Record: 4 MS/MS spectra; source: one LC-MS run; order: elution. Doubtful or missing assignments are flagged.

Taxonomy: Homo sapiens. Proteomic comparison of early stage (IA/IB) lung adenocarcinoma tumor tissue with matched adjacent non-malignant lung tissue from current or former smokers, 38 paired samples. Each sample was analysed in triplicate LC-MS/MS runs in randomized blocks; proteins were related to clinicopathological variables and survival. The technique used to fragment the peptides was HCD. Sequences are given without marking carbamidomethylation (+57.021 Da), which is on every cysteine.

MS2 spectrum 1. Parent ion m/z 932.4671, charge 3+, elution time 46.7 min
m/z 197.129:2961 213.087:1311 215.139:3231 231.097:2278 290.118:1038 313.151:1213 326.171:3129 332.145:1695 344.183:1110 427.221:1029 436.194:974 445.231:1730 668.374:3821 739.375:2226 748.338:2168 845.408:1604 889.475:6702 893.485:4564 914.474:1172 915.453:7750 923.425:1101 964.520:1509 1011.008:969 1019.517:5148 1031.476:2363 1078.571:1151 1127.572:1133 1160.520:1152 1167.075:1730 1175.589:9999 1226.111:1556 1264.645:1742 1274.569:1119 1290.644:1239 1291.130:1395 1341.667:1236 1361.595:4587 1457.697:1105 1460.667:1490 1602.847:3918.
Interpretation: ITETPSQPNSHPIQWNAPQPSHISK picked at isotope +1
Confidence: probable
Intensity explained: 60% | Backbone bonds with an ion: 10 of 24
Explained peaks: 197.129: b2-H2O; 213.087: internal-TE-H2O; 215.139: b2; 231.097: internal-TE; 313.151: internal-PSQ; 326.171: b3-H2O; 332.145: internal-TET; 344.183: b3; 427.221: b4-H2O; 436.194: internal-PNSH; 445.231: b4; 668.374: y6; 893.485: y8; 964.520: y9; 1011.008: y18-NH3²⁺; 1019.517: y18²⁺; 1078.571: y10; 1167.075: y21-NH3²⁺; 1175.589: y21²⁺; 1226.111: y22²⁺; 1264.645: y11; 1290.644: y23²⁺; 1602.847: y14

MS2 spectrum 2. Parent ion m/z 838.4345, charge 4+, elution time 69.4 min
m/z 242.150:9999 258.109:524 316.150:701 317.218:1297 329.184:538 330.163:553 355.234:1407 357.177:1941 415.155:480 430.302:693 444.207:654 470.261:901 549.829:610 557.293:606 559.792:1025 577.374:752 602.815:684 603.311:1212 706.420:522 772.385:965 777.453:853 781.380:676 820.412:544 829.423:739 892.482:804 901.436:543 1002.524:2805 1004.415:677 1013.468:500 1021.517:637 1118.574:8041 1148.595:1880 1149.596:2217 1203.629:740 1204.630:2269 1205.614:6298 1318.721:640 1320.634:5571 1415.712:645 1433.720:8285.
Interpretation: [Carbamyl]-SLSYSRISLADIAQKLQLDSPEDAEFIVAK
Confidence: probable
Intensity explained: 76% | Backbone bonds with an ion: 12 of 29
Explained peaks: 242.150: internal-LQ; 316.150: internal-LDS; 317.218: y3; 355.234: internal-LQL; 357.177: internal-QLD; 430.302: y4; 444.207: internal-QLDS; 470.261: internal-LQLD; 559.792: y10²⁺; 577.374: y5; 603.311: y11²⁺; 706.420: y6; 772.385: y14-H2O²⁺; 777.453: y7; 781.380: y14²⁺; 829.423: y15-NH3²⁺; 892.482: y8; 1021.517: y9; 1118.574: y10; 1205.614: y11; 1320.634: y12; 1415.712: y13-H2O; 1433.720: y13

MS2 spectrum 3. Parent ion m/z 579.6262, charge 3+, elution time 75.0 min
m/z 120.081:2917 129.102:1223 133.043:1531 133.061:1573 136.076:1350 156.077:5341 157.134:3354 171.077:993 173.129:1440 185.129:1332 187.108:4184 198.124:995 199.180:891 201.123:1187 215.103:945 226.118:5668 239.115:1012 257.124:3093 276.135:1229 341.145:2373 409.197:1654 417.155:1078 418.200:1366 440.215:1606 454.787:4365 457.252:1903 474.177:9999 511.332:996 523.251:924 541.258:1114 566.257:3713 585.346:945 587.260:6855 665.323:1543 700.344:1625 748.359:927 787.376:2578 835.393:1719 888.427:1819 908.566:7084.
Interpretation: ALPQPQN[Deamidated]VTSLLGCTH
Confidence: uncertain
Also possible: ALPQPQ[Deamidated]NVTSLLGCTH, outside chance; ALPQ[Deamidated]PQNVTSLLGCTH, outside chance
Explained peaks, taking the likeliest candidate: 133.043: immonium C(cam); 156.077: y1; 157.134: a2; 185.129: b2; 239.115: y2-H2O; 257.124: y2; 341.145: internal-PQN[Deamidated]; 417.155: y3; 440.215: internal-PQN[Deamidated]V; 474.177: y4; 541.258: internal-PQN[Deamidated]VT; 566.257: internal-PQPQN[Deamidated]; 587.260: y5; 665.323: internal-PQPQN[Deamidated]V; 700.344: y6; 787.376: y7; 888.427: y8

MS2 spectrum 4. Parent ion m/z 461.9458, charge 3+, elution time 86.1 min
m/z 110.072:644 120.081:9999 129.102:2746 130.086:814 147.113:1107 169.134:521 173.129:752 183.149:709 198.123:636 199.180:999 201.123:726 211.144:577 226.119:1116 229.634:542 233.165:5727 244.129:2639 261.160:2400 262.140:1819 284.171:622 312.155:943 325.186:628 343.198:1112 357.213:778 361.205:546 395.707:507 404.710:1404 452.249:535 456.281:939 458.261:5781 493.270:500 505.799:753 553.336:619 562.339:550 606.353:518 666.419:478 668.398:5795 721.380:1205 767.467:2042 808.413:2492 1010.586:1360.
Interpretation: FLIN[Deamidated]KVPLPVDK
Confidence: secure
Intensity explained: 78% | Backbone bonds with an ion: 8 of 11
Explained peaks: 120.081: immonium F; 129.102: y1-H2O; 130.086: y1-NH3; 147.113: y1; 183.149: internal-PL-CO; 211.144: internal-PL; 229.634: y4²⁺; 233.165: a2; 244.129: y2-H2O; 261.160: b2; 262.140: y2; 312.155: internal-PVD; 343.198: y3-H2O; 357.213: internal-IN[Deamidated]K; 361.205: y3; 456.281: internal-IN[Deamidated]KV; 458.261: y4; 505.799: y9²⁺; 553.336: y5-H2O; 562.339: y10²⁺; 668.398: y6; 767.467: y7; 1010.586: y9